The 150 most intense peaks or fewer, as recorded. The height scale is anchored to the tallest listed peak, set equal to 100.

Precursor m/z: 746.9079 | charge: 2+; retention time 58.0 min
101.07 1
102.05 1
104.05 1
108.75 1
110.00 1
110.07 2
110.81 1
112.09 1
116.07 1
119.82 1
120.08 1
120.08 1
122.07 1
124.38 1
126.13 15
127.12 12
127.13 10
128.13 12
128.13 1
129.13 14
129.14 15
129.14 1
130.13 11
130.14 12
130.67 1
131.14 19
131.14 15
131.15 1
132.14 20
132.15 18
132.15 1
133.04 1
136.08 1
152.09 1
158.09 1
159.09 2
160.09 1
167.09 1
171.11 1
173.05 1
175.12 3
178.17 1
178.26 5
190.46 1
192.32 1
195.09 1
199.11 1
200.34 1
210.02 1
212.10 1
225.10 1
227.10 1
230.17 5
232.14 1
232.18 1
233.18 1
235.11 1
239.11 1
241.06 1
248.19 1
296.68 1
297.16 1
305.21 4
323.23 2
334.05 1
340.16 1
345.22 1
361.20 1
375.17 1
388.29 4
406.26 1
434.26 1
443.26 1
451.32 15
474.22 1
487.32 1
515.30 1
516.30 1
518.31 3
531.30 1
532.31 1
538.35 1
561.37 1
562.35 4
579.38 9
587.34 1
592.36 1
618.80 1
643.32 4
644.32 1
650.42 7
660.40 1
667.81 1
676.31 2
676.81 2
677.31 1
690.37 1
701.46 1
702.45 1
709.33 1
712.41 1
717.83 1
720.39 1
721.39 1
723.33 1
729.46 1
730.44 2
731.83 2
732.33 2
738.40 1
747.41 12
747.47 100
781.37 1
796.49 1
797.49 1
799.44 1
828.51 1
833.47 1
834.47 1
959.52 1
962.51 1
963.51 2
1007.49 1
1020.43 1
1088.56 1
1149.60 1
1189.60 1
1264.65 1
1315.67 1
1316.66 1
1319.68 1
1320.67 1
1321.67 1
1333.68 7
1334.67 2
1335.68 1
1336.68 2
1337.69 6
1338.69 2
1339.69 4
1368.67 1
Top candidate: [+304.2071]-TEQGLEWIGR (0.90)
Theoretical neutral mass: 1491.8006 Da; Mass error: +0.4 ppm; Matched intensity: 45%; Bonds covered: 7 of 9; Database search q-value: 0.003
Peaks accounted for: 101.07 is immonium Q, 102.05 is immonium E, 112.09 is immonium R-NH3, 126.13 is reporter, 127.12 is reporter, 127.13 is reporter, 128.13 is reporter, 128.13 is reporter, 129.13 is reporter, 129.14 is reporter, 129.14 is reporter, 130.13 is reporter, 130.14 is reporter, 131.14 is reporter, 131.14 is reporter, 131.15 is reporter, 132.14 is reporter, 132.15 is reporter, 132.15 is reporter, 158.09 is y1-NH3, 159.09 is immonium W, 160.09 is immonium W isotope, 175.12 is y1, 232.14 is y2, 305.21 is whole tag, 345.22 is y3, 406.26 is b1, 531.30 is y4, 532.31 is y4 isotope, 643.32 is y5-NH3, 644.32 is y5-NH3 isotope, 720.39 is b4, 721.39 is b4 isotope, 738.40 is precursor-NH3 2+, 833.47 is b5, 834.47 is b5 isotope, 962.51 is b6

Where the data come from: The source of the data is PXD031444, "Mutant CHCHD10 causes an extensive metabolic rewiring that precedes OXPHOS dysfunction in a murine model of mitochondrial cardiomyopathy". The sample is from Mus musculus. The sample: material: heart. Digested with trypsin. Fragmentation by HCD; spectra measured on Orbitrap Fusion Lumos.